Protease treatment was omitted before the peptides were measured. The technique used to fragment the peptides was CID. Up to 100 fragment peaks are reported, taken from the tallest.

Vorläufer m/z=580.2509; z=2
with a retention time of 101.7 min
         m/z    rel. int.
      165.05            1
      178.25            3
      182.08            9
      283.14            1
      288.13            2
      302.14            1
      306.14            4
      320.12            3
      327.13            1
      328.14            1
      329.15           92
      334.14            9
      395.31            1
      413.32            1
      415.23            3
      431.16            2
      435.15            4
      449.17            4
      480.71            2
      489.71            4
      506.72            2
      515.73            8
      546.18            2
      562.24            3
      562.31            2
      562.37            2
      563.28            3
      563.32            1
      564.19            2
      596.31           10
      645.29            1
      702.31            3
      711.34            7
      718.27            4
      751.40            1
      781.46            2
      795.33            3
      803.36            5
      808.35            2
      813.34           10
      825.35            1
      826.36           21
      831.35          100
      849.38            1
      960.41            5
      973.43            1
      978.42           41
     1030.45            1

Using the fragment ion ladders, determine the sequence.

Precursor neutral mass is 1158.487 Da (m/z 580.2509, charge state 2+).

y ions read from the C-terminal end; the starting point is water plus a proton (19.018):
y1 182.08: +163.06 = Y
y2 329.15: +147.07 = F
y? 596.31: +267.16 = a gap, not read here
y? 711.34: +115.03 = D
y? 826.36: +115.02 = D
y? 973.43: +147.07 = F
y? 1030.45: +57.02 = G
Taking the last y ion from MH+ leaves 129.04 = maybe E

In the b series, reading runs from the N-terminus and begins at a proton (1.007):
b? 334.14: +333.13 = tentatively F + W, or M(+15.99) + W, order unknown
b? 449.17: +115.03 = D
b? 564.19: +115.02 = D
b? 718.27: +154.08 = tentatively G + P, order unknown
b? 831.35: +113.08 = L/I
b? 978.42: +147.07 = F
Mass difference, last b ion to MH+ minus H2O: 163.06 = Y

Together the steps give <129.04>GFDD<154.08>LFY, with each open stretch written as its mass. L = Leu or Ile.

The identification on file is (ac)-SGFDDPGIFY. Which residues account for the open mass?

129.04 = (ac)-S (calculated 129.043)
154.08 = PG (calculated 154.074)
Its calculated mass is 1158.487 Da, and the precursor gives 1158.487.

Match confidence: secure
Fragment matches: 182.08 y1 | 306.14 a3 | 320.12 internal GFD | 329.15 y2 | 334.14 b3 | 415.23 internal PGIF | 431.16 b4-H2O | 435.15 internal GFDD | 449.17 b4 | 546.18 b5-H2O | 564.19 b5 | 596.31 y5 | 711.34 y6 | 718.27 b7 | 803.36 a8 | 808.35 y7-H2O | 813.34 b8-H2O | 826.36 y7 | 831.35 b8 | 960.41 b9-H2O | 973.43 y8 | 978.42 b9 | 1030.45 y9